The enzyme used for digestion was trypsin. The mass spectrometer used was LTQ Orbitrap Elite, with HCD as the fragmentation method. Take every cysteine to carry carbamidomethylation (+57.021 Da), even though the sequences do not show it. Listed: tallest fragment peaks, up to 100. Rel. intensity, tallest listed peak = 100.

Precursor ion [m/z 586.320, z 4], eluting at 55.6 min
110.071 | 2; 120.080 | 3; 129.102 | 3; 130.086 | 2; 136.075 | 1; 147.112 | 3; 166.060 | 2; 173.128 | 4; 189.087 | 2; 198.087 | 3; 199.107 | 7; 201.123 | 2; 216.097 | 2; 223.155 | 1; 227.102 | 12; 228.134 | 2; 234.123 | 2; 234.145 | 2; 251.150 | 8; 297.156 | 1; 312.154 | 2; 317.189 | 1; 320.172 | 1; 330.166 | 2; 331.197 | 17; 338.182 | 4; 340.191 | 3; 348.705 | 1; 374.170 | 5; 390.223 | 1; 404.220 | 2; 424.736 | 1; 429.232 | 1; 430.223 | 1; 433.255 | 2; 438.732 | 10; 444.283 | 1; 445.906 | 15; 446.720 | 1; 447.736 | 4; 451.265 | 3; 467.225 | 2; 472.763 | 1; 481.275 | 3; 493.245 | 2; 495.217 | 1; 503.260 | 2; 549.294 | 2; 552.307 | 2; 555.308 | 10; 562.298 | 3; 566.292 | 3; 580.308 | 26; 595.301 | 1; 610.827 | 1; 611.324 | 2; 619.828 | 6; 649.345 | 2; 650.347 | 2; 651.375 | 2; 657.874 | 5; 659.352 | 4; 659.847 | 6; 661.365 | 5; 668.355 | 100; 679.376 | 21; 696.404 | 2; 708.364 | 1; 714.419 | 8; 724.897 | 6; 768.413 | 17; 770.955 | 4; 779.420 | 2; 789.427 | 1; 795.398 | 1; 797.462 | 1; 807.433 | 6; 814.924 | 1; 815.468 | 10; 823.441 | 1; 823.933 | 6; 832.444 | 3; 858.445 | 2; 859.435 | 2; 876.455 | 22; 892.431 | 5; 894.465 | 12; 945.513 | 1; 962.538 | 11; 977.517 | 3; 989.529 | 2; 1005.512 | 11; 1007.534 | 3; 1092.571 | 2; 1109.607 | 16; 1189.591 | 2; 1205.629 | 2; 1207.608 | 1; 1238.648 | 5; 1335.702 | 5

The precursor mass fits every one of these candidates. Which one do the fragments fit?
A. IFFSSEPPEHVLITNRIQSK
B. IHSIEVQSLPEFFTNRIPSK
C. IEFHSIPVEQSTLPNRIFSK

B
Count the b and y ions that match: 2 for A, 28 for B and 2 for C.

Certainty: almost certain
Fragment annotation: 668.355: y11²⁺, 580.308: b5, 876.455: b8-H2O, 679.376: b6, 768.413: y13²⁺, 331.197: y3, 1109.607: y9, 445.906: y11³⁺, 894.465: b8, 227.102: int(PE), 962.538: y8, 815.468: y7, 438.732: b8-H2O²⁺, 555.308: y9²⁺, 714.419: y6, 251.150: b2, 199.107: int(PE-CO), 807.433: b7, 619.828: y10²⁺, 724.897: y12²⁺, 823.933: y14-NH3²⁺, 659.847: y11-NH3²⁺, 661.365: b6-H2O, 1335.702: y11, 1238.648: y10, 374.170: int(PEF), 659.352: y11-H2O²⁺, 173.128: int(SI-CO), 447.736: b8²⁺, 338.182: b3, 832.444: y14²⁺, 451.265: b4, 562.298: b5-H2O, 198.087: int(QS-H2O), 147.112: y1, 120.080: F immonium, 340.191: b6²⁺, 129.102: y1-H2O, 404.220: b7²⁺, 433.255: b4-H2O, 467.225: int(HSIE), 330.166: int(SIE), 228.134: int(VQ), 312.154: int(SIE-H2O), 1092.571: y9-NH3, 201.123: int(SI), 234.145: y2, 611.324: y10-H2O²⁺ 13C, 110.071: H immonium, 130.086: y1-NH3, 216.097: int(QS), 320.172: b3-H2O, 429.232: int(SIEV), 472.763: y8-H2O²⁺, 610.827: y10-H2O²⁺, 823.441: y14-H2O²⁺, 797.462: y7-H2O, 444.283: y4, 789.427: b7-H2O, 945.513: y8-NH3, 223.155: a2, 814.924: b14²⁺